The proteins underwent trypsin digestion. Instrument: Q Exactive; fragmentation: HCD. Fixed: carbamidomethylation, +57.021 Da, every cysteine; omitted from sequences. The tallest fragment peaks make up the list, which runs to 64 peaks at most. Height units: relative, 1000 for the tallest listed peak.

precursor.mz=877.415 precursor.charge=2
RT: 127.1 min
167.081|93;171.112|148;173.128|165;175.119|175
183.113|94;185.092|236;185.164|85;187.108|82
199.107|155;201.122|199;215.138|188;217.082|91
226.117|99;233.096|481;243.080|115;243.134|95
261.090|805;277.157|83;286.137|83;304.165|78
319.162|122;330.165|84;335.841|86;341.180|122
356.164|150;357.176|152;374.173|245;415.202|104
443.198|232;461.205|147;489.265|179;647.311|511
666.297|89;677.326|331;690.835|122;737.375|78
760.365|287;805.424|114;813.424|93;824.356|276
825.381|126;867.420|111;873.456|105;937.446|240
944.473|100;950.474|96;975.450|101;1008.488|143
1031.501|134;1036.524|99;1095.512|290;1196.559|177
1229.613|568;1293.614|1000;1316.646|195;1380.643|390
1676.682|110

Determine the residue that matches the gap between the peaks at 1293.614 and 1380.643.
gap=87.029; residue=serine (S); residue mass=87.032

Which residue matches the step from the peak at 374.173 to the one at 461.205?
The two peaks differ by 87.032; this matches serine (S), residue mass 87.032.

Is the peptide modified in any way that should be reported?
Yes, the peptide bears oxidation on M10.

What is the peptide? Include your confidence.
EMLSPTSAIM[Oxidation]GMGLGDK
ID confidence: very high

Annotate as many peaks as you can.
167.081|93 [int SP-H2O];171.112|148 [int GL];173.128|165 [int LS-CO];175.119|175 [unknown]
183.113|94 [int LS-H2O];185.092|236 [int SP];185.164|85 [unknown];187.108|82 [unknown]
199.107|155 [int PT];201.122|199 [int LS];215.138|188 [unknown];217.082|91 [unknown]
226.117|99 [unknown];233.096|481 [a2];243.080|115 [b2-H2O];243.134|95 [unknown]
261.090|805 [b2];277.157|83 [unknown];286.137|83 [int SPT];304.165|78 [unknown]
319.162|122 [y3];330.165|84 [unknown];335.841|86 [unknown];341.180|122 [unknown]
356.164|150 [b3-H2O];357.176|152 [int PTSA];374.173|245 [b3];415.202|104 [unknown]
443.198|232 [b4-H2O];461.205|147 [b4];489.265|179 [y5];647.311|511 [y13++]
666.297|89 [unknown];677.326|331 [y7];690.835|122 [y14++];737.375|78 [unknown]
760.365|287 [y8-CH4SO];805.424|114 [unknown];813.424|93 [unknown];824.356|276 [y8]
825.381|126 [unknown];867.420|111 [unknown];873.456|105 [unknown];937.446|240 [y9]
944.473|100 [unknown];950.474|96 [unknown];975.450|101 [unknown];1008.488|143 [y10]
1031.501|134 [unknown];1036.524|99 [unknown];1095.512|290 [y11];1196.559|177 [y12]
1229.613|568 [y13-CH4SO];1293.614|1000 [y13];1316.646|195 [y14-CH4SO];1380.643|390 [y14]
1676.682|110 [unknown]

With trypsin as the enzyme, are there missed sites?
The peptide contains none.

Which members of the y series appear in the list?
y3, y5, y7, y8, y9, y10, y11, y12, y13 and y14.